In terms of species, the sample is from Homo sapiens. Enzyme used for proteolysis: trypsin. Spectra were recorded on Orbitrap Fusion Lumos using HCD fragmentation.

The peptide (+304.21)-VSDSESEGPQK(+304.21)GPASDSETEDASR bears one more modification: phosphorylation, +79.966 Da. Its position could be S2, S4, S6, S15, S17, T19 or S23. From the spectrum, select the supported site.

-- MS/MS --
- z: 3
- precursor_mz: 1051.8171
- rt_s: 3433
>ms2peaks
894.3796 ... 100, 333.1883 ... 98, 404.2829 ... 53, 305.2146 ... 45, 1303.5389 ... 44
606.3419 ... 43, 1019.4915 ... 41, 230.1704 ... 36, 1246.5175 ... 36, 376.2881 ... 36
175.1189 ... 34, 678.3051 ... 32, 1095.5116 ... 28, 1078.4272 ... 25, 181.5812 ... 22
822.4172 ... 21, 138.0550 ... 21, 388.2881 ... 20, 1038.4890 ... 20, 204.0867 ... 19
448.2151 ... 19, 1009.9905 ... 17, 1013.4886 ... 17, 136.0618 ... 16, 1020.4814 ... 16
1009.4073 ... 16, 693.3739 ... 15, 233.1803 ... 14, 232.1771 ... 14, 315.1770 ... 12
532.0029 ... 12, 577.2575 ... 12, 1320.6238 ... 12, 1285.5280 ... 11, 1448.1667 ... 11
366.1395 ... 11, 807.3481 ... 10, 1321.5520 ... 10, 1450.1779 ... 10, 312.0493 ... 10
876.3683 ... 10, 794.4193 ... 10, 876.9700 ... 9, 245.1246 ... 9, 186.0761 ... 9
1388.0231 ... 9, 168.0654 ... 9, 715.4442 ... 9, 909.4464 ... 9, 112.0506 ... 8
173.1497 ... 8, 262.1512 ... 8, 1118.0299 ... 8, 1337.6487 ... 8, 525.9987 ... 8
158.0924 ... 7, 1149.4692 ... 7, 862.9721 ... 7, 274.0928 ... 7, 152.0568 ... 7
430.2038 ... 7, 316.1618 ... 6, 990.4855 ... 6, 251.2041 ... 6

Supporting ion data: y8 at 894.3796 and y9 at 1009.4073. Fit: S15, not S17. What is seen for y6 at 678.3051, y8 at 894.3796 and y9 at 1009.4073 fits S15 and does not fit T19. The ion evidence from y3 at 333.1883, y6 at 678.3051 and y8 at 894.3796 matches a modified S15 and not a modification on S23. S15 is the modified position, so the peptide reads (+304.21)-VSDSESEGPQK(+304.21)GPAS(+79.97)DSETEDASR.

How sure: 99%
Annotation:
894.3796	y8
333.1883	y3
404.2829	b1
305.2146	tag ion
1303.5389	y13-H3PO4
606.3419	b3
1246.5175	y12-H3PO4
376.2881	a1
175.1189	y1
678.3051	y6
1095.5116	b8
1078.4272	y10-H3PO4
822.4172	b5
1038.4890	b7
448.2151	y4
1020.4814	b7-H2O
1009.4073	y9
693.3739	b4
315.1770	y3-H2O
577.2575	y5
1320.6238	b10
807.3481	y7
876.3683	y8-H2O
794.4193	a5
876.9700	b11^2
245.1246	y2-NH3
715.4442	int GPQK(+304.21)
909.4464	b6
262.1512	y2
158.0924	y1-NH3
1149.4692	y11-H3PO4
430.2038	y4-H2O
316.1618	y3-NH3